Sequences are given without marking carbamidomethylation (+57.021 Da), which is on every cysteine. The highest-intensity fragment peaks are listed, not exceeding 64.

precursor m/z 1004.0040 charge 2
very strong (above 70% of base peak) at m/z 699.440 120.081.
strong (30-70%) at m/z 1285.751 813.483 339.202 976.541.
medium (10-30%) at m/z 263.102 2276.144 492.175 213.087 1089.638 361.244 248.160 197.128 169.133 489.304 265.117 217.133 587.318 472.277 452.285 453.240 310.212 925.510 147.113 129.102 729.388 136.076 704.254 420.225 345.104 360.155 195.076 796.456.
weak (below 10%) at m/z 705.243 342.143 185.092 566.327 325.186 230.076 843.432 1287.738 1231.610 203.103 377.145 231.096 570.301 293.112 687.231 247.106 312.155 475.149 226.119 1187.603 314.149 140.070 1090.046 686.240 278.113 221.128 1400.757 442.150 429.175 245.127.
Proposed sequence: ETFDNDPVLYNPLQITK
Match confidence: 0.99
Elemental formula: C91H139N21O30
Matched intensity: 73%
Neutral mass: 2005.993 Da
Order taken from the database: E1-T2, F3-D6, P7-V8, P12-L13
Marked peaks: 120.081 (F immonium) | 129.102 (y1-H2O) | 136.076 (Y immonium) | 147.113 (y1) | 169.133 (internal PV-CO) | 197.128 (internal PV) | 203.103 (a2) | 213.087 (b2-H2O) | 230.076 (internal DN) | 231.096 (b2) | 248.160 (y2) | 263.102 (internal FD) | 278.113 (internal YN) | 310.212 (internal PVL) | 312.155 (internal DPV) | 325.186 (internal NPL) | 339.202 (internal PLQ) | 345.104 (internal DND) | 360.155 (b3-H2O) | 361.244 (y3) | 377.145 (internal FDN) | 452.285 (internal PLQI) | 472.277 (y4-NH3) | 489.304 (y4) | 492.175 (internal FDND) | 587.318 (internal PVLYN) | 699.440 (y6) | 704.254 (b6-H2O) | 705.243 (b6-NH3) | 796.456 (y7-NH3) | 813.483 (y7) | 976.541 (y8) | 1089.638 (y9) | 1285.751 (y11)

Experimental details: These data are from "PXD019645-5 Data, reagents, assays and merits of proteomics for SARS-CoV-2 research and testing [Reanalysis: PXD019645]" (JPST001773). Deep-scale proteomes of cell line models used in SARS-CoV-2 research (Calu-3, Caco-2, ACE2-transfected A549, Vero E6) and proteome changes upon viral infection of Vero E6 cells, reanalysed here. Enzyme: trypsin. Instrument used: Orbitrap Fusion Lumos.